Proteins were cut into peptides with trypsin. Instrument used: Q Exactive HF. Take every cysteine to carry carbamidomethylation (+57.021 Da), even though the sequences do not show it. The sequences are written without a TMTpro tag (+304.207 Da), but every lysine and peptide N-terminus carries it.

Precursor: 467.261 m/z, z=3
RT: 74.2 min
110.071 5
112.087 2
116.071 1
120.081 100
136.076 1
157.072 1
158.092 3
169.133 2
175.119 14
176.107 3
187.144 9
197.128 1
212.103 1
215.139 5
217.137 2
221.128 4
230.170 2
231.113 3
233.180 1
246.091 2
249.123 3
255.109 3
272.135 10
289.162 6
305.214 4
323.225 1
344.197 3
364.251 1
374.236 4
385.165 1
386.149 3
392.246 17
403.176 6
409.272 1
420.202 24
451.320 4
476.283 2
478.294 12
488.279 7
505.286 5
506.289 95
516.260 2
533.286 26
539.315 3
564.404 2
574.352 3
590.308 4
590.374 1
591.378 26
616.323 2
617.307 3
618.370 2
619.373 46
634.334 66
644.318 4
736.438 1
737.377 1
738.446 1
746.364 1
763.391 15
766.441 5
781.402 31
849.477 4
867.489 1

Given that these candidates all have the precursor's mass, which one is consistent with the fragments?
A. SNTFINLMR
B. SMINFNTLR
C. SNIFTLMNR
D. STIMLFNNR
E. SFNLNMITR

The answer is C.

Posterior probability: 99%
Explained peaks: y1 175.119, y2 289.162, y3 420.202, y4 533.286, y5 634.334, y6 781.402, b1 392.246, b2 506.289, b3 619.373, b4 766.441, b5 867.489, y1-NH3 158.092, y2-NH3 272.135, y3-NH3 403.176, y4-NH3 516.260, y5-H2O 616.323, y5-NH3 617.307, y6-H2O 763.391, b2-H2O 488.279, b5-H2O 849.477, a1 364.251, a2 478.294, a3 591.378, a4 738.446, internal TL-CO 187.144, internal TL-H2O 197.128, internal TL 215.139, internal FT-CO 221.128, internal FT-H2O 231.113, internal MN 246.091, internal FT 249.123, Imm-R-NH3 112.087, Imm-F 120.081, tag ion 305.214